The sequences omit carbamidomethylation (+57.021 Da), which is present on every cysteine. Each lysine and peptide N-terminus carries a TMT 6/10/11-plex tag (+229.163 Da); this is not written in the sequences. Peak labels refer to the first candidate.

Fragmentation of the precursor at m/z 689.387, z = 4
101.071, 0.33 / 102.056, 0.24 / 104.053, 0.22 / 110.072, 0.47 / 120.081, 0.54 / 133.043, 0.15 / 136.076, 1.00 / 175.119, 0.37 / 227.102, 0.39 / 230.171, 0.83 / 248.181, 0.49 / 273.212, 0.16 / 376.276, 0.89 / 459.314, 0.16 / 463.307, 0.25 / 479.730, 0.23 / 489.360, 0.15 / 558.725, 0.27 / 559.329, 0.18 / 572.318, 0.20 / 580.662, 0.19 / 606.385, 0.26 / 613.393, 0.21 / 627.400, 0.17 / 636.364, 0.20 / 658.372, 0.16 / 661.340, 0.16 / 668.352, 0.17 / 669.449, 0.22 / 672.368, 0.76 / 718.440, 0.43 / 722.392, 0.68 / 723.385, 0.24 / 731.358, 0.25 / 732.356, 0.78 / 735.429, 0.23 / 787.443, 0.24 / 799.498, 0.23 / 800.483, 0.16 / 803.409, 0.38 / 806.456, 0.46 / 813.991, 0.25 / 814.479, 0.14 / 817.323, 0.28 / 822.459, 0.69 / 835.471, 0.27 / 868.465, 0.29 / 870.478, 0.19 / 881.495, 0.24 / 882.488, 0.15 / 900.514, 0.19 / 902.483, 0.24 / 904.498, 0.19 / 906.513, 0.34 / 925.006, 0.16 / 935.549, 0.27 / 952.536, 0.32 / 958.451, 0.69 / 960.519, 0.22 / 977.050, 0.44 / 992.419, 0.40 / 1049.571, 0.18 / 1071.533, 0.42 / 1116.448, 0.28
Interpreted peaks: 175.119 (y1) | 672.368 (y6) | 803.409 (y7) | 902.483 (y8) | 572.318 (y10²⁺) | 868.465 (y15²⁺) | 925.006 (y16²⁺) | 960.519 (y17²⁺) | 722.392 (b4) | 835.471 (b5) | 906.513 (b6) | 806.456 (b12²⁺) | 870.478 (b13²⁺) | 580.662 (b13³⁺) | 101.071 (Imm-Q) | 102.056 (Imm-E) | 104.053 (Imm-M) | 110.072 (Imm-H) | 136.076 (Imm-Y) | 230.171 (cleaved tag)
First choice: YISEIAITTRPHQIVMPSAIER, 90%
PTMs: only the fixed ones
Formula: C120[13C]4H205N32[15N]O35S
Monoisotopic mass: 2753.5101 Da
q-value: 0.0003
Measured neutral mass: 2753.519 Da

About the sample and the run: The sample was taken from Rattus norvegicus. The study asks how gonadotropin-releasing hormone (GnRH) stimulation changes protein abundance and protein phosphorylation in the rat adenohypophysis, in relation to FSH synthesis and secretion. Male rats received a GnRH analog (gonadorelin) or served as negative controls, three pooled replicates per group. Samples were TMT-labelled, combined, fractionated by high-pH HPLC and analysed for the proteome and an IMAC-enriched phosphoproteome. The sample: material: adenohypophysis; multiplexed conditions: negative control and GnRH (gonadorelin) treated. Enzyme used for proteolysis: trypsin. Mass spectrometer Q Exactive HF, fragmentation HCD.